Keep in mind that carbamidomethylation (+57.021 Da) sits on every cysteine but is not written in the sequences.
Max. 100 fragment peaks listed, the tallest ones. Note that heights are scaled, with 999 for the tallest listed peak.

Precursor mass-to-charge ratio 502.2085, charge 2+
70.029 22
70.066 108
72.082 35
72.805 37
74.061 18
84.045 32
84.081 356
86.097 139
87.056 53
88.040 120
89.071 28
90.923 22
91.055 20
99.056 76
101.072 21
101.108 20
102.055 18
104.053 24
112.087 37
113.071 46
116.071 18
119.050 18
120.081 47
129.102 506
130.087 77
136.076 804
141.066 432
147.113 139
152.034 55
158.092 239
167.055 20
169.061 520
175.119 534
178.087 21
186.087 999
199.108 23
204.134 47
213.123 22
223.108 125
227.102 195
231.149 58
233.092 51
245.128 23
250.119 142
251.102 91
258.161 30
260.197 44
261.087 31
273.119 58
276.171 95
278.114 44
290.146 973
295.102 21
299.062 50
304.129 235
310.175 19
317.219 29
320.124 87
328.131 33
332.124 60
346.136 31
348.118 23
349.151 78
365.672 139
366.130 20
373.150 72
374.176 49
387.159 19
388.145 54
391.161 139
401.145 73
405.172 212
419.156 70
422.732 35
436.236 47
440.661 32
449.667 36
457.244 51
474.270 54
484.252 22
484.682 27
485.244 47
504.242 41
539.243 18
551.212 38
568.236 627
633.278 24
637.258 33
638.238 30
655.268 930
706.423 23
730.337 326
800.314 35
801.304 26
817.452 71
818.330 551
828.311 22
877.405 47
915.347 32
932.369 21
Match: ANYSYDDR (confident, 99%)
Mods: none
Formula: C42H58N12O17
Calculated mass: 1002.4043 Da
Error: -1.8 ppm
Intensity explained: 61%
Backbone bonds with an ion: 7 of 7
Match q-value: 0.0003
From protein: TonB-dependent outer membrane receptor (PBR_2400, D8DUK7)
Location: 570-577
Order taken from the database: none
Fragment assignments:
Imm-N: 87.056
Imm-D: 88.040
Imm-R-NH3: 112.087
Imm-Y: 136.076
a2: 158.092
b2-NH3: 169.061
y1: 175.119
b2: 186.087
int(YS-CO): 223.108
int(YS-H2O): 233.092
int(NY-CO): 250.119
int(YS): 251.102
y2-NH3: 273.119
int(NY): 278.114
y2: 290.146
b3-NH3: 332.124
int(SYD-H2O): 348.118
b3: 349.151
int(SYD): 366.130
y3-H2O: 387.159
y3-NH3: 388.145
y3: 405.172
b4-NH3: 419.156
y4-NH3: 551.212
y4: 568.236
y5-H2O: 637.258
y5-NH3: 638.238
y5: 655.268
y6-H2O: 800.314
y6-NH3: 801.304
y6: 818.330
y7-NH3: 915.347
y7: 932.369

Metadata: The material is from Segatella baroniae B14. Experimental condition: strain: B14; material: cells; medium: M2-B. Digestion enzyme: trypsin. Mass spectrometer Q Exactive HF, fragmentation HCD.